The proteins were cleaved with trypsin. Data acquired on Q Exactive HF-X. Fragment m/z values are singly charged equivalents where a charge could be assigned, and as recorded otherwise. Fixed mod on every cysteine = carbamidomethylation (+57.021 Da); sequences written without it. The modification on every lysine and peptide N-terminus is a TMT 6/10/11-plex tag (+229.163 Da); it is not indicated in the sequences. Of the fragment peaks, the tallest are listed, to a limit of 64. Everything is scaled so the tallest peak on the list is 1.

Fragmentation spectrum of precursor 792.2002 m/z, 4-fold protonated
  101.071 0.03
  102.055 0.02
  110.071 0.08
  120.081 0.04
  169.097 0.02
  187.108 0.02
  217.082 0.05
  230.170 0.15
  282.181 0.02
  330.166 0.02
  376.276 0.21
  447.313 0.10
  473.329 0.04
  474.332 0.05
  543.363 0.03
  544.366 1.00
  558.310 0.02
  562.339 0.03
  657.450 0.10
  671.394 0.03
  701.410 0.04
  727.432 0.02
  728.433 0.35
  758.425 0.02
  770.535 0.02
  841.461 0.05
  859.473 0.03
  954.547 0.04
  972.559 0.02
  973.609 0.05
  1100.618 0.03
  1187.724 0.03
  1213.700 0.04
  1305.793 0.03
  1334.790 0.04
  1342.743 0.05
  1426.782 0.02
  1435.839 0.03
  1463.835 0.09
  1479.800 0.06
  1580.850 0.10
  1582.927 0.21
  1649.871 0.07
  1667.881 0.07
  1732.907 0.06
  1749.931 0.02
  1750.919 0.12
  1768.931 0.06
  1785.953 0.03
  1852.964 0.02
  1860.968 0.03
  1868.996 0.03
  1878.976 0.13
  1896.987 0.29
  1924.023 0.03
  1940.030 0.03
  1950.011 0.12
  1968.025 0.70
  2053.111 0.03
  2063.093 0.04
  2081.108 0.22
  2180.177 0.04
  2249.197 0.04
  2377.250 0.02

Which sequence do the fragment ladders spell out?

The precursor ion (m/z 792.2002, charge 4+) has a neutral mass of 3164.772 Da.

The y series is read from the C-terminus and starts from water plus a proton (19.018):
y1 376.276: +357.258 = K(+229.16)
y2 447.313: +71.037 = A
y3 544.366: +97.053 = P
y4 657.450: +113.084 = L/I
y5 770.535: +113.085 = L/I
From the last y ion up to MH+: 2395.24 = an unresolved gap

Reading the b ions from the N-terminus, with a proton (1.007) as the start:
b 558.310: +557.303 = an unresolved gap
b 671.394: +113.084 = L/I
b 758.425: +87.031 = S
b 859.473: +101.048 = T
b 972.559: +113.086 = L/I
b 1100.618: +128.059 = Q
b 1213.700: +113.082 = L/I
b 1342.743: +129.043 = E
b 1479.800: +137.057 = H
b 1580.850: +101.050 = T
b 1667.881: +87.031 = S
b 1768.931: +101.050 = T
b 1896.987: +128.056 = Q
b 1968.025: +71.038 = A
b 2081.108: +113.083 = L/I
b 2180.177: +99.069 = V

Across the two ladders, b 2180.177 to the complement of y 770.535: 216.07 = a gap consistent with D + T, or E + S

Together the steps give <557.303>LSTLQLEHTSTQALV<216.07>LLPAK, with each open stretch written as its mass. L stands for leucine or isoleucine, which have the same mass.

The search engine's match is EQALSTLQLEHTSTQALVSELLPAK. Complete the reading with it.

Gap 557.303 -> [+229.1629]-EQA (557.301)
Gap 216.07 -> SE (216.075)
Whole peptide: calculated 3164.770 Da, measured 3164.772.

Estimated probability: 0.99
Explained peaks: 101.071: imm Q | 102.055: imm E | 110.071: imm H | 169.097: PA internal | 187.108: VS internal | 217.082: SE internal | 230.170: cleaved tag | 282.181: LPA internal | 330.166: SEL internal | 376.276: y1 | 447.313: y2 | 544.366: y3 | 558.310: b3 | 657.450: y4 | 671.394: b4 | 758.425: b5 | 770.535: y5 | 841.461: b6-18 | 859.473: b6 | 954.547: b7-18 | 972.559: b7 | 1100.618: b8 | 1213.700: b9 | 1342.743: b10 | 1479.800: b11 | 1580.850: b12 | 1649.871: b13-18 | 1667.881: b13 | 1750.919: b14-18 | 1768.931: b14 | 1868.996: a15 | 1878.976: b15-18 | 1896.987: b15 | 1940.030: a16 | 1950.011: b16-18 | 1968.025: b16 | 2053.111: a17 | 2063.093: b17-18 | 2081.108: b17 | 2180.177: b18 | 2249.197: b19-18